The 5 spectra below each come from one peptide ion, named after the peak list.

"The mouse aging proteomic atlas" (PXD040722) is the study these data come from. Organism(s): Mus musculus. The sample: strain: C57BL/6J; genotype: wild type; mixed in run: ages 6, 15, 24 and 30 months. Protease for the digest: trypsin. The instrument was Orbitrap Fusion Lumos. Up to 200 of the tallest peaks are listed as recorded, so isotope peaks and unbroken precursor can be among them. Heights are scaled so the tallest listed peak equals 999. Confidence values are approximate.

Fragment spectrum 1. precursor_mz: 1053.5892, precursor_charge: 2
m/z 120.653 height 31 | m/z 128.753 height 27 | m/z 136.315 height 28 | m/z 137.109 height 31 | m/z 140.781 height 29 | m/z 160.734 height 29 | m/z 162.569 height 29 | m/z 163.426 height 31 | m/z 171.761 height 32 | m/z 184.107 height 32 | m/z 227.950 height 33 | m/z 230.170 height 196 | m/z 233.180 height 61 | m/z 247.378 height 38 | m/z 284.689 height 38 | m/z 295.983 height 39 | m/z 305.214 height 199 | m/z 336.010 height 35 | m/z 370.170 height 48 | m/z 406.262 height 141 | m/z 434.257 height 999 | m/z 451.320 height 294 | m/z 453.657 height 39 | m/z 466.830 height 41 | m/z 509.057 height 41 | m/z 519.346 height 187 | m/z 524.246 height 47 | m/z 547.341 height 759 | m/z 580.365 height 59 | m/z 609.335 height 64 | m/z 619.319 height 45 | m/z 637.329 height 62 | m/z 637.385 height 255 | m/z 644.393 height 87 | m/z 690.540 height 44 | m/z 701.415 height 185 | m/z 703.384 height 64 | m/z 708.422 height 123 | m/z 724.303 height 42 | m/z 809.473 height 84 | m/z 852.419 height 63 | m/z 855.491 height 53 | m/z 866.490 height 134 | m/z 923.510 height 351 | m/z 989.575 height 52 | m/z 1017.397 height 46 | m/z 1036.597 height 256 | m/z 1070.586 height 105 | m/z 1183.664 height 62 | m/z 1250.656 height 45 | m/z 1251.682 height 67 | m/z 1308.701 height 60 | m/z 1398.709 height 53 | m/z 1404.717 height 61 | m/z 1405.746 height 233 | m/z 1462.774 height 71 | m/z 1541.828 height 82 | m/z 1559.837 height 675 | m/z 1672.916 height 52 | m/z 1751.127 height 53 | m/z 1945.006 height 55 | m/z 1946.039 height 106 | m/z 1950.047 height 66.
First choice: [TMTpro]-ELPGPGSQLGGTAGEK[TMTpro]
Chance of being right: 0.99
Calculated monoisotopic mass: 2105.1614 Da; Intensity explained: 74%; Stretches of unproven order: S7-Q8
Peak assignments:
* 305.21 = intact tag
* 370.17 = PGSQ internal
* 406.26 = a1
* 434.26 = b1
* 451.32 = y1
* 519.35 = a2
* 524.25 = PGPGSQ internal
* 547.34 = b2
* 580.37 = y2
* 637.39 = y3
* 644.39 = b3
* 701.42 = b4
* 703.38 = y12^2
* 708.42 = y4
* 809.47 = y5
* 855.49 = b6
* 866.49 = y6
* 923.51 = y7
* 1036.60 = y8
* 1070.59 = b8
* 1183.66 = b9
* 1251.68 = y10
* 1308.70 = y11
* 1462.77 = y13
* 1541.83 = y14-H2O
* 1559.84 = y14
* 1672.92 = y15

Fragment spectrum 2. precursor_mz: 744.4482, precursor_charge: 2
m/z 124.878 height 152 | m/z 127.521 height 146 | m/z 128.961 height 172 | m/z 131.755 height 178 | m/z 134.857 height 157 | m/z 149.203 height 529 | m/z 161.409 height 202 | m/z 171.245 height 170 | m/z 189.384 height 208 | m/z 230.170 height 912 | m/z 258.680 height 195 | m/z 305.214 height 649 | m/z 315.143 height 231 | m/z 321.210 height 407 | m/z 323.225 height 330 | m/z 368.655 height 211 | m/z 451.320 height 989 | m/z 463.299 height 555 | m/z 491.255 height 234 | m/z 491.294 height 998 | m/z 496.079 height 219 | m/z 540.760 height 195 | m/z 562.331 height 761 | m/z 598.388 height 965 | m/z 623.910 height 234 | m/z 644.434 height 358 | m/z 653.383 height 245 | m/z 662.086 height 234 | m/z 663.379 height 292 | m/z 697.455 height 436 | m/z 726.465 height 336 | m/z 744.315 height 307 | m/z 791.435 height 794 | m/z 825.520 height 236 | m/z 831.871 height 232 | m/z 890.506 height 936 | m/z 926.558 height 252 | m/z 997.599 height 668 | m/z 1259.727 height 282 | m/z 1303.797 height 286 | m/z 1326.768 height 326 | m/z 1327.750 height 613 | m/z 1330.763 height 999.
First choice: [TMTpro]-WATQVFK[TMTpro]
Chance of being right: 0.99
Calculated monoisotopic mass: 1486.8793 Da; Intensity explained: 48%; Stretches of unproven order: none
Peak assignments:
* 305.21 = intact tag
* 451.32 = y1
* 463.30 = a1
* 491.29 = b1
* 562.33 = b2
* 598.39 = y2
* 663.38 = b3
* 697.46 = y3
* 791.44 = b4
* 825.52 = y4
* 890.51 = b5
* 926.56 = y5
* 997.60 = y6

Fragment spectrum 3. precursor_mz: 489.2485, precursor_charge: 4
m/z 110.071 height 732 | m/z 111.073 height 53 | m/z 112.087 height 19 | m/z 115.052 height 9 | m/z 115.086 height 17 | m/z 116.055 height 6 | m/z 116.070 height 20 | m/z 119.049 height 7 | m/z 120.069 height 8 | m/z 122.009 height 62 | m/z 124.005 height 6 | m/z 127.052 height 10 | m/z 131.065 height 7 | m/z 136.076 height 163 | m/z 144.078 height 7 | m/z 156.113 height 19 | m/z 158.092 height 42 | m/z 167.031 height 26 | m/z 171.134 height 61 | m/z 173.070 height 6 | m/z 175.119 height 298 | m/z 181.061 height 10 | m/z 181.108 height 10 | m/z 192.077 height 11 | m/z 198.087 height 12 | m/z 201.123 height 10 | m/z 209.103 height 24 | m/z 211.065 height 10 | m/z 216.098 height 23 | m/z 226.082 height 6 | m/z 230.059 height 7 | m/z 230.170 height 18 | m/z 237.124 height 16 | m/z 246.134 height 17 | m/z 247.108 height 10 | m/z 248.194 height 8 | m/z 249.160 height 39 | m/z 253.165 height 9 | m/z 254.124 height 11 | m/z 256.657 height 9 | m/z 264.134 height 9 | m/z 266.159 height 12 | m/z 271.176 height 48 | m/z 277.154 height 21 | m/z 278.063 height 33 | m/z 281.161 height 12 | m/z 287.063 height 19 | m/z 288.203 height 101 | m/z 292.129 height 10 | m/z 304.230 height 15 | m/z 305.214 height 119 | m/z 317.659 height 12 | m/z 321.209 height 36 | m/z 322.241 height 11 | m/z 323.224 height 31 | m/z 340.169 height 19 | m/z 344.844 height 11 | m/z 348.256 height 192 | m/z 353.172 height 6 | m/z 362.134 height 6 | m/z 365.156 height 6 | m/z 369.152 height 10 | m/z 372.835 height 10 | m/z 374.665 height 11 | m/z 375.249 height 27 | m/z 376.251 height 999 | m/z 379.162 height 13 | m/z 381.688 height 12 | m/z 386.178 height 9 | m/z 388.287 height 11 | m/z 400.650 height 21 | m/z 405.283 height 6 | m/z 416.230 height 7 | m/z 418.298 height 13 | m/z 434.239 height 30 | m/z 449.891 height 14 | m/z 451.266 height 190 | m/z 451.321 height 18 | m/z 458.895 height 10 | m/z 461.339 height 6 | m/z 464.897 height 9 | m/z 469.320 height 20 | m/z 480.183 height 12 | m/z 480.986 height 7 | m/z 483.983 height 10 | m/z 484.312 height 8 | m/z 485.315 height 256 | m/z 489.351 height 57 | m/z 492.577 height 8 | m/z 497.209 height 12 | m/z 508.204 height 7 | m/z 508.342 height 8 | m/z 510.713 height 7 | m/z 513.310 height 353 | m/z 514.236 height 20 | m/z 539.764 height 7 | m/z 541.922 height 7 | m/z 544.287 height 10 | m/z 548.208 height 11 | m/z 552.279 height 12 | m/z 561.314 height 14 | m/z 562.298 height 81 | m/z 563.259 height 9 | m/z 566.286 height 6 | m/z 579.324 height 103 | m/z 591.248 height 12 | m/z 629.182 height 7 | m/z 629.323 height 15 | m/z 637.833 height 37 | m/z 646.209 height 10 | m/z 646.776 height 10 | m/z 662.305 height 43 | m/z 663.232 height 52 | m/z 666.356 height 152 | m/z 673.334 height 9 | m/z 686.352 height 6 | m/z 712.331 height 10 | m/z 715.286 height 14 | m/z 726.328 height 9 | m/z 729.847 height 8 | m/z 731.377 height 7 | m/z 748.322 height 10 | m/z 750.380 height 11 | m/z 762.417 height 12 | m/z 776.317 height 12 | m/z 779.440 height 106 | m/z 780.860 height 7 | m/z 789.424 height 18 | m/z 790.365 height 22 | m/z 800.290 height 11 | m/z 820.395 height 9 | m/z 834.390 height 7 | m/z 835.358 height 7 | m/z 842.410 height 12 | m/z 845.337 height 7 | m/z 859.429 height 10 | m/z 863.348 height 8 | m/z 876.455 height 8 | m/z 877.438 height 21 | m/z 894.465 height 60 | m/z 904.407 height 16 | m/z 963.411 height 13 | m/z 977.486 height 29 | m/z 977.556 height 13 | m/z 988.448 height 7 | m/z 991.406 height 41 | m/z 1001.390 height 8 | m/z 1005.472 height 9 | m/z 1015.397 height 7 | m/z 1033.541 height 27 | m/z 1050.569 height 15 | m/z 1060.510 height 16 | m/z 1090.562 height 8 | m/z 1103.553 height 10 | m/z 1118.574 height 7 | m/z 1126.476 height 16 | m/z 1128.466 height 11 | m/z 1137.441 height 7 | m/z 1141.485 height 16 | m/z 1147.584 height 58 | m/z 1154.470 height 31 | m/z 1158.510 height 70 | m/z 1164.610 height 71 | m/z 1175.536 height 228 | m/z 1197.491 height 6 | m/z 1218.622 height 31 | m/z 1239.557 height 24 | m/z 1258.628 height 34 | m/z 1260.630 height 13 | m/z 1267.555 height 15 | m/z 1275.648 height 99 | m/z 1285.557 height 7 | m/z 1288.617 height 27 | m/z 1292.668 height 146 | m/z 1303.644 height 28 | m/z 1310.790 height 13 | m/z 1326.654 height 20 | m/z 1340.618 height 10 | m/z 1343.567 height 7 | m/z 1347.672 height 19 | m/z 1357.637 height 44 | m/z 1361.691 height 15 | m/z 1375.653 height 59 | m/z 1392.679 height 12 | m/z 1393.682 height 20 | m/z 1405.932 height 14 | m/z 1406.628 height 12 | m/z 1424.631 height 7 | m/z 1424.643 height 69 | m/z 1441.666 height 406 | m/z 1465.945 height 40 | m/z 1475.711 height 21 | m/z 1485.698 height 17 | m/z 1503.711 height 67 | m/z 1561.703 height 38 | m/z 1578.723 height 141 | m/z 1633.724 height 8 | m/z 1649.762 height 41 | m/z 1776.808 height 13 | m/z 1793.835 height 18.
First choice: [+304.2071]-AHC[+45.9877]QNRDLSQYIR
Chance of being right: 0.90
Peak assignments:
* 110.07 = immonium H
* 111.07 = immonium H isotope
* 112.09 = immonium R-NH3
* 136.08 = immonium Y
* 158.09 = y1-NH3
* 175.12 = y1
* 198.09 = SQ-H2O internal
* 201.12 = LS internal
* 216.10 = SQ internal
* 249.16 = YI-CO internal
* 264.13 = QY-CO internal
* 271.18 = y2-NH3
* 277.15 = YI internal
* 278.06 = C[+45.9877]Q internal
* 287.06 = HC[+45.9877] internal
* 288.20 = y2
* 292.13 = QY internal
* 305.21 = intact tag
* 348.26 = a1
* 376.25 = b1
* 379.16 = SQY internal
* 386.18 = NRD internal
* 434.24 = y3-NH3
* 451.27 = y3
* 485.32 = a2
* 513.31 = b2
* 514.24 = QNRD internal
* 548.21 = C[+45.9877]QNR internal
* 561.31 = y4-H2O
* 562.30 = y4-NH3
* 579.32 = y4
* 637.83 = y10-H2O^2
* 662.31 = b3
* 666.36 = y5
* 712.33 = y11-H2O^2
* 762.42 = y6-NH3
* 779.44 = y6
* 780.86 = y12-H2O^2
* 790.37 = b4
* 876.46 = y7-H2O
* 877.44 = y7-NH3
* 894.47 = y7
* 904.41 = b5
* 977.49 = p^2
* 1033.54 = y8-NH3
* 1050.57 = y8
* 1060.51 = b6
* 1147.58 = y9-NH3
* 1158.51 = b7-NH3
* 1164.61 = y9
* 1175.54 = b7
* 1260.63 = a8
* 1275.65 = y10-NH3
* 1288.62 = b8
* 1292.67 = y10
* 1357.64 = b9-H2O
* 1375.65 = b9
* 1424.64 = y11-NH3
* 1441.67 = y11
* 1475.71 = a10
* 1485.70 = b10-H2O
* 1503.71 = b10
* 1561.70 = y12-NH3
* 1578.72 = y12

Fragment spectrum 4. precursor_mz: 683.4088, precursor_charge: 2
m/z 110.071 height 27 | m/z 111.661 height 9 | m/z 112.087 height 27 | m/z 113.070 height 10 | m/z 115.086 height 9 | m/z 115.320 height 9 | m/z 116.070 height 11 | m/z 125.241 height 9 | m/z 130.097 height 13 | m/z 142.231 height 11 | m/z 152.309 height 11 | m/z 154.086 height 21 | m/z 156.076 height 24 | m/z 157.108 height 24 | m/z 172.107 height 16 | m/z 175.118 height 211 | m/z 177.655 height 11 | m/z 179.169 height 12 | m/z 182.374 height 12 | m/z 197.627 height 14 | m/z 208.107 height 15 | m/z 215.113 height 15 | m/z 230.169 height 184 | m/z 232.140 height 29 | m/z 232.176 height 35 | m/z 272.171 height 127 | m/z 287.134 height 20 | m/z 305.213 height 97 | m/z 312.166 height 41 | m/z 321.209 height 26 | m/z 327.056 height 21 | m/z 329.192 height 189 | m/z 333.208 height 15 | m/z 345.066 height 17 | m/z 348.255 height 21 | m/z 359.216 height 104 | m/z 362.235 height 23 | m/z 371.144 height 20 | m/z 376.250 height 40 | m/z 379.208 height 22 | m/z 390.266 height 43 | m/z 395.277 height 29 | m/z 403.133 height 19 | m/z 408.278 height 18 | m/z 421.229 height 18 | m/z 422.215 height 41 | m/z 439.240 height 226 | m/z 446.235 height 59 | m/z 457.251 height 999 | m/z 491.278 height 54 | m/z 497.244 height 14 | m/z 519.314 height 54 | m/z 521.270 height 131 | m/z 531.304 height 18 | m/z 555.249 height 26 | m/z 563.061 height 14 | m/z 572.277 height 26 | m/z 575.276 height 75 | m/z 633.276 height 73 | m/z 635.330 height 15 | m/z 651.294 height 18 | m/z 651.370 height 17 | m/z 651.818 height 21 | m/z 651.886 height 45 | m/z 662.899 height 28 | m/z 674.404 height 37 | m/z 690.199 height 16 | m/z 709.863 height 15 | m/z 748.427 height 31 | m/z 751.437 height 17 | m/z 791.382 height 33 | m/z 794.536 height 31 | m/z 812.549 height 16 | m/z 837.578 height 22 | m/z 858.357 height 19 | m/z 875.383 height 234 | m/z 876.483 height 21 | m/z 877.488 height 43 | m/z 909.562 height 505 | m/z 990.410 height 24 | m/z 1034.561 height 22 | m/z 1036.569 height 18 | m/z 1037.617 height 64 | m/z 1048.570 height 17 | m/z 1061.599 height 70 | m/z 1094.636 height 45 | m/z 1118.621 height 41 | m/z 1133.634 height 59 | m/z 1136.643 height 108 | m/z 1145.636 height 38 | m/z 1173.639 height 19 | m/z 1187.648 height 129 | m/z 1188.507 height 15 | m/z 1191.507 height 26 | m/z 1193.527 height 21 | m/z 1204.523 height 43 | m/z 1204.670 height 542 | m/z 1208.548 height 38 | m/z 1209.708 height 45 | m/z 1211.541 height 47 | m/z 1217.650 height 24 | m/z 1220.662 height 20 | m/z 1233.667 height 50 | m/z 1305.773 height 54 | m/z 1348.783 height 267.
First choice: [TMTpro]-GK[TMTpro]DQPGR
Chance of being right: 0.99
Calculated monoisotopic mass: 1364.8021 Da; Intensity explained: 40%; Stretches of unproven order: none
Peak assignments:
* 112.09 = immonium R-NH3
* 157.11 = y1-H2O
* 175.12 = y1
* 215.11 = y2-NH3
* 232.14 = y2
* 305.21 = intact tag
* 312.17 = y3-NH3
* 329.19 = y3
* 362.24 = b1
* 439.24 = y4-H2O
* 457.25 = y4
* 519.31 = b4^2
* 555.25 = y5-NH3
* 572.28 = y5
* 674.40 = p-H2O^2
* 794.54 = b2
* 909.56 = b3
* 1037.62 = b4

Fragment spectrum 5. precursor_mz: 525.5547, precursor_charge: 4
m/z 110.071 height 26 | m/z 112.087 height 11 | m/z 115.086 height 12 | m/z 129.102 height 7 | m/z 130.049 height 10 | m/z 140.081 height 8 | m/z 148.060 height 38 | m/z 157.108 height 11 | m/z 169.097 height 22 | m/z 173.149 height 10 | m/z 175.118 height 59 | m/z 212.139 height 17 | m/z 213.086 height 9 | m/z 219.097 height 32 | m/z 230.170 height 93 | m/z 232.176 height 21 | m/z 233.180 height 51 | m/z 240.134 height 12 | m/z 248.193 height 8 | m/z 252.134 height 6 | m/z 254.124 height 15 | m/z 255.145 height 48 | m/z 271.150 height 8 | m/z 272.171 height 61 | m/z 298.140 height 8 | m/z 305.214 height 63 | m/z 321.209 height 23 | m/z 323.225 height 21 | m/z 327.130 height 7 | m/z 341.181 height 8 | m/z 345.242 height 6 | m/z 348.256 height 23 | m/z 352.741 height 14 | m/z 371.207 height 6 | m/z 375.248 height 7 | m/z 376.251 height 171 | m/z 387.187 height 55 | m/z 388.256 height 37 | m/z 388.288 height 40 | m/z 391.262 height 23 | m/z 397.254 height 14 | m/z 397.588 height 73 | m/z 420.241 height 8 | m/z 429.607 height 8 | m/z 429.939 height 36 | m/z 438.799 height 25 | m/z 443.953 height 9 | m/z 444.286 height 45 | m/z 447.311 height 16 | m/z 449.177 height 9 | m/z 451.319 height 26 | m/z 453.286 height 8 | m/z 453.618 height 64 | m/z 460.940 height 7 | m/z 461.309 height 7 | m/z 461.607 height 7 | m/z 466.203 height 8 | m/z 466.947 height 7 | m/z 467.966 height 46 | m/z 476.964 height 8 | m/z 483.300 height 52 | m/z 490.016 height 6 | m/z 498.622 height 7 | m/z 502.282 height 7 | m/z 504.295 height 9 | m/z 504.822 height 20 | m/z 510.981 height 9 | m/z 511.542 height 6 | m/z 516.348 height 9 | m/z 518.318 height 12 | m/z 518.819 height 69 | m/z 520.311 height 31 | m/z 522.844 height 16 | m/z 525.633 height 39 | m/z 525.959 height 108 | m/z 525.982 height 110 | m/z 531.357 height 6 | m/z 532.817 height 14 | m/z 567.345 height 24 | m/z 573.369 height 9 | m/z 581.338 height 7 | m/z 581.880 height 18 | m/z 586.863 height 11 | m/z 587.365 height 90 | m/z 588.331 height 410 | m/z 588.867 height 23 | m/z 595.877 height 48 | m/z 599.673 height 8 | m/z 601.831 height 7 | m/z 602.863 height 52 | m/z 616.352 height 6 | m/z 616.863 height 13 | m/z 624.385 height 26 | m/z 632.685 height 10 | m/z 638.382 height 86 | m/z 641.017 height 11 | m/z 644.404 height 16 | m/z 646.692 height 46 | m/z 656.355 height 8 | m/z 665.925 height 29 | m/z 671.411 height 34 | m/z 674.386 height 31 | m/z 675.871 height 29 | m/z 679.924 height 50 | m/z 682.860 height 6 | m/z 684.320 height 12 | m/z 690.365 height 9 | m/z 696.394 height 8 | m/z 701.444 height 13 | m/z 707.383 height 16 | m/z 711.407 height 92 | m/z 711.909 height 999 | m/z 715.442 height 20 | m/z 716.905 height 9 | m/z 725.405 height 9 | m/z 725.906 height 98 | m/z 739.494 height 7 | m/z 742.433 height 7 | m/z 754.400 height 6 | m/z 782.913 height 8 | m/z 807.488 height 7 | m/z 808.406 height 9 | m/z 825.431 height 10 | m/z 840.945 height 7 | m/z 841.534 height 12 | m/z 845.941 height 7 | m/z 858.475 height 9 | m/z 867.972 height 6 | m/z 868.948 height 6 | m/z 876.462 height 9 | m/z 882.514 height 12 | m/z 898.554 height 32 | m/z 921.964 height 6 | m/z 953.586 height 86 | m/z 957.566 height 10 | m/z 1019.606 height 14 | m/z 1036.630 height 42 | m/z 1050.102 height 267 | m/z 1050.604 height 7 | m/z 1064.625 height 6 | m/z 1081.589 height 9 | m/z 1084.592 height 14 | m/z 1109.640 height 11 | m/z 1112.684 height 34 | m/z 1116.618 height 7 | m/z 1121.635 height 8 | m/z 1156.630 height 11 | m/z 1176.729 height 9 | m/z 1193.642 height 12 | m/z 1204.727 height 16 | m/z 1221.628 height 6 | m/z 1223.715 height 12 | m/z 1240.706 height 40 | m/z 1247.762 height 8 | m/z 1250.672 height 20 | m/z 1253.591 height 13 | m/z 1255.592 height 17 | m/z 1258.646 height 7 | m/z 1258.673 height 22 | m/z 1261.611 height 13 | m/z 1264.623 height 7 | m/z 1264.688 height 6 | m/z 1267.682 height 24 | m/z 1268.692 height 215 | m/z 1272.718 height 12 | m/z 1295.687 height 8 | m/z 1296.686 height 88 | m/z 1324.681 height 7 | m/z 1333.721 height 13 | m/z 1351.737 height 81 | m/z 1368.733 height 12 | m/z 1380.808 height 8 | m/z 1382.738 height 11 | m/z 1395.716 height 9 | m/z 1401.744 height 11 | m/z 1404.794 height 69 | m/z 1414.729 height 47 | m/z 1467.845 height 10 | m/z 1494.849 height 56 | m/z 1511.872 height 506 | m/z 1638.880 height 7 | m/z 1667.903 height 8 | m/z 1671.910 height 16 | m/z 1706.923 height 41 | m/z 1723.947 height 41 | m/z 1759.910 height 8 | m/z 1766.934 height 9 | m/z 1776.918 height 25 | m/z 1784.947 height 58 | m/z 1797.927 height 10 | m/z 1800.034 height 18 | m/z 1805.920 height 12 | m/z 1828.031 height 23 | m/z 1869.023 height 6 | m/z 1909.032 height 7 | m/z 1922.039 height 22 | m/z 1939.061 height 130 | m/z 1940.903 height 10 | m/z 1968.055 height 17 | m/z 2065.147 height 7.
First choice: [TMTpro]-APDNRETLGHK[TMTpro]PR
Chance of being right: 0.99
Calculated monoisotopic mass: 2098.1893 Da; Intensity explained: 28%; Stretches of unproven order: P2-D3, N4-R5, T7-L8
Peak assignments:
* 110.07 = immonium H
* 112.09 = immonium R-NH3
* 157.11 = y1-H2O
* 175.12 = y1
* 255.15 = y2-NH3
* 272.17 = y2
* 305.21 = intact tag
* 327.13 = PDN internal
* 348.26 = a1
* 352.74 = y3^2
* 376.25 = b1
* 588.33 = b3
* 841.53 = y4
* 858.48 = b5
* 898.55 = y5
* 1050.10 = p^2
* 1050.60 = p^2 isotope
* 1112.68 = y7
* 1223.72 = y8-H2O
* 1258.67 = b9
* 1380.81 = y9-NH3
* 1494.85 = y10-NH3
* 1511.87 = y10
* 1706.92 = y12-NH3
* 1723.95 = y12
* 1800.03 = a11
* 1828.03 = b11